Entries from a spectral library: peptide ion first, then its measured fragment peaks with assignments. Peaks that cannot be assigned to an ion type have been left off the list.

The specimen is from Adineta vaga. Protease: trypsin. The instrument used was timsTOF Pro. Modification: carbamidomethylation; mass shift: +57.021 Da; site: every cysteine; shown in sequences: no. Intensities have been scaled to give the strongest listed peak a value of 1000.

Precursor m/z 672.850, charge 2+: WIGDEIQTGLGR
[272.17, 452] (a2)
[300.17, 107] (b2)
[402.25, 130] (y4)
[472.22, 50] (b4)
[485.28, 38] (y5-H2O)
[503.29, 171] (y5)
[579.81, 47] (y11^2+)
[583.26, 55] (b5-H2O)
[631.35, 427] (y6)
[664.33, 53] (parent-NH3^2+)
[714.35, 35] (b6)
[744.44, 276] (y7)
[873.48, 130] (y8)
[988.50, 131] (y9)
[1045.53, 1000] (y10)
[1158.61, 146] (y11)
Confidence: 99%

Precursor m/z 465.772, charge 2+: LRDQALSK
[234.14, 55] (y2)
[253.16, 54] (b2-NH3)
[292.66, 19] (b5^2+)
[347.23, 55] (y3)
[385.22, 136] (b3)
[456.76, 22] (parent-H2O^2+)
[457.27, 80] (parent-NH3^2+)
[485.29, 84] (a4)
[496.25, 52] (b4-NH3)
[513.28, 183] (b4)
[546.33, 40] (y5)
[556.32, 399] (a5)
[567.29, 110] (b5-NH3)
[584.32, 1000] (b5)
[661.35, 70] (y6)
[669.40, 681] (a6)
[680.37, 20] (b6-NH3)
[697.40, 656] (b6)
[756.44, 203] (a7)
[766.42, 45] (b7-H2O)
[767.41, 17] (b7-NH3)
[784.43, 323] (b7)
Confidence: 99%